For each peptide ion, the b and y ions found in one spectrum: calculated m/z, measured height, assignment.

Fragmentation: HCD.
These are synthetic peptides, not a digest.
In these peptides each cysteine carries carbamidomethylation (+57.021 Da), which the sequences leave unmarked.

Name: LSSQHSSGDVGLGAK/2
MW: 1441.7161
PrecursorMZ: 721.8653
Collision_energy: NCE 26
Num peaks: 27
147.113 16 y1
201.123 13 b2
218.150 12 y2
275.171 43 y3
388.255 7 y4
416.214 10 b4
445.277 21 y5
514.262 52 y11++
528.241 4 b11++
544.345 62 y6
553.273 48 b5
578.291 15 y12++
613.294 11 b13++
621.807 96 y13++
640.305 27 b6
665.323 64 y14++
716.394 19 y8
727.337 12 b7
803.426 44 y9
890.458 100 y10
899.385 44 b9
998.454 14 b10
1027.517 66 y11
1055.475 11 b11
1168.559 16 b12
1225.581 9 b13
1296.618 12 b14

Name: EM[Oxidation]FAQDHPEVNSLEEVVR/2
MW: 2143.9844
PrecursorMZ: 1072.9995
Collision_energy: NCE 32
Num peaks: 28
175.119 12 y1
274.187 3 y2
277.085 5 b2
373.256 5 y3
424.154 4 b3
495.191 2 b4
502.298 9 y4
631.341 4 y5
635.836 5 y11++
704.365 12 y12++
738.276 3 b6
744.425 2 y6
761.878 4 y13++
825.908 3 y14++
831.457 5 y7
861.426 8 y15++
875.335 11 b7
934.961 9 y16++
945.500 13 y8
1008.478 1 y17++
1044.568 9 y9
1101.431 1 b9
1173.611 8 y10
1270.664 100 y11
1407.723 18 y12
1522.750 10 y13
1650.808 2 y14
1721.845 1 y15

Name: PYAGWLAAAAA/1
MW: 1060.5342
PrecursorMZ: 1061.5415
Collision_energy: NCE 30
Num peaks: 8
261.123 56 b2
332.160 100 b3
389.182 46 b4
575.261 97 b5
688.345 61 b6
759.382 75 b7
830.420 94 b8
901.457 52 b9

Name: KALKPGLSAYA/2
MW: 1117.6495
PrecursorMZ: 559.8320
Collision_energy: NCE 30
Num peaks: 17
200.139 14 b2
253.118 90 y2
313.223 35 b3
324.155 6 y3
398.258 4 b8++
411.187 6 y4
433.777 69 b9++
441.318 48 b4
515.308 92 b10++
678.346 62 y7
708.477 23 b7
795.509 17 b8
806.441 16 y8
866.546 100 b9
919.525 28 y9
990.562 53 y10
1029.609 7 b10

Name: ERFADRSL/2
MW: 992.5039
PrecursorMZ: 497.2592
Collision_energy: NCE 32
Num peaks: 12
132.102 16 y1
219.134 16 y2
286.151 15 b2
375.235 45 y3
388.196 37 b6++
431.712 41 b7++
432.738 100 y7++
490.262 20 y4
504.257 7 b4
561.299 32 y5
619.283 50 b5
708.367 68 y6

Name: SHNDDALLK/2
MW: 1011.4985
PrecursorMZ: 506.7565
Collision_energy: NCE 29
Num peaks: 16
147.113 59 y1
225.098 100 b2
260.197 28 y2
339.141 6 b3
373.281 5 y3
377.162 2 b7++
444.318 14 y4
454.168 6 b4
463.241 58 y8++
559.345 7 y5
569.195 10 b5
640.232 35 b6
674.372 13 y6
753.316 52 b7
788.415 89 y7
866.400 15 b8

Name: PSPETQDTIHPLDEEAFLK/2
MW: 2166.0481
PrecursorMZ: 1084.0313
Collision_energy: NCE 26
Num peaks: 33
147.113 2 y1
185.092 2 b2
260.197 5 y2
407.265 5 y3
411.187 5 b4
478.302 6 y4
512.235 3 b5
607.345 3 y5
640.294 4 b6
736.388 8 y6
755.321 8 b7
845.384 2 b15++
851.415 3 y7
856.368 2 b8
878.941 9 y15++
880.902 9 b16++
954.437 14 b17++
964.499 2 y8
969.452 9 b9
991.989 100 y17++
1010.979 12 b18++
1035.505 15 y18++
1061.551 49 y9
1106.511 30 b10
1198.610 29 y10
1311.694 6 y11
1412.742 9 y12
1431.675 6 b13
1527.769 7 y13
1655.828 3 y14
1689.760 2 b15
1756.875 4 y15
1760.797 2 b16

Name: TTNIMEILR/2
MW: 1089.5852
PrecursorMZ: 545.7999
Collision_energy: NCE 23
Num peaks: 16
203.103 42 b2
288.203 7 y2
317.146 22 b3
401.287 8 y3
430.230 25 b4
444.752 12 y7++
495.276 9 y8++
530.330 25 y4
561.270 4 b5
661.370 100 y5
690.313 3 b6
774.454 29 y6
803.397 2 b7
888.497 94 y7
916.481 2 b8
989.545 3 y8

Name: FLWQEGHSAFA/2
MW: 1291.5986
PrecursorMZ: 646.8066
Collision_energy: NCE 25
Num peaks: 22
237.123 40 y2
261.160 46 b2
308.160 2 y3
447.239 9 b3
449.714 2 b7++
493.230 3 b8++
516.730 65 y9++
528.749 23 b9++
532.251 6 y5
573.272 6 y10++
575.298 5 b4
589.273 17 y6
602.283 19 b10++
704.340 5 b5
718.315 29 y7
846.374 33 y8
898.421 5 b7
985.453 6 b8
1032.453 100 y9
1056.490 61 b9
1145.537 7 y10
1203.558 6 b10

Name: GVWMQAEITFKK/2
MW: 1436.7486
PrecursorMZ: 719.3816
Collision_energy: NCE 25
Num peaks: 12
147.113 17 y1
343.176 42 b3
523.324 17 y4
548.297 17 y9++
602.276 17 b5
636.408 8 y5
641.337 100 y10++
765.451 17 y6
836.488 42 y7
964.546 42 y8
1095.587 42 y9
1281.666 17 y10

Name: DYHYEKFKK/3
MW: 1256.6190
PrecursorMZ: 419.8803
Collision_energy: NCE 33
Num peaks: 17
147.113 89 y1
211.642 9 y3++
275.208 49 y2
275.689 7 y4++
279.098 4 b2
416.156 100 b3
421.742 27 y6++
422.276 56 y3
490.272 84 y7++
550.371 24 y4
556.264 7 b8++
571.803 7 y8++
579.220 18 b4
679.414 22 y5
708.262 16 b5
836.357 2 b6
842.477 29 y6

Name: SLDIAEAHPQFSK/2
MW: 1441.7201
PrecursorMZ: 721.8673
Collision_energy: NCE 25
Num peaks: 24
147.113 5 y1
201.123 28 b2
234.145 16 y2
316.150 83 b3
381.213 13 y3
429.234 19 b4
500.271 11 b5
507.754 7 y9++
564.296 31 y10++
606.325 90 y5
621.809 66 y11++
629.314 5 b6
678.351 12 y12++
700.351 8 b7
743.383 43 y6
814.421 40 y7
837.410 45 b8
943.463 49 y8
1014.500 100 y9
1062.521 7 b10
1127.584 15 y10
1209.590 8 b11
1242.611 33 y11
1296.622 6 b12

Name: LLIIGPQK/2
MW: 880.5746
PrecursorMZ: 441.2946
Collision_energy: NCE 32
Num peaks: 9
147.113 4 y1
227.175 76 b2
275.171 3 y2
340.259 8 b3
372.224 35 y3
429.246 98 y4
542.330 69 y5
655.414 100 y6
768.498 20 y7

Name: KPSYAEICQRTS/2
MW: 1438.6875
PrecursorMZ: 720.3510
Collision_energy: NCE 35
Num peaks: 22
106.050 2 y1
207.098 5 y2
226.155 69 b2
313.187 7 b3
363.199 10 y3
476.250 10 b4
491.257 14 y4
547.287 10 b5
564.261 5 y9++
617.306 7 b10++
651.288 48 y5
656.304 50 y11++
667.830 5 b11++
676.330 7 b6
764.372 52 y6
789.414 7 b7
893.415 60 y7
964.452 81 y8
1077.503 2 b9
1127.515 60 y9
1214.547 90 y10
1311.600 100 y11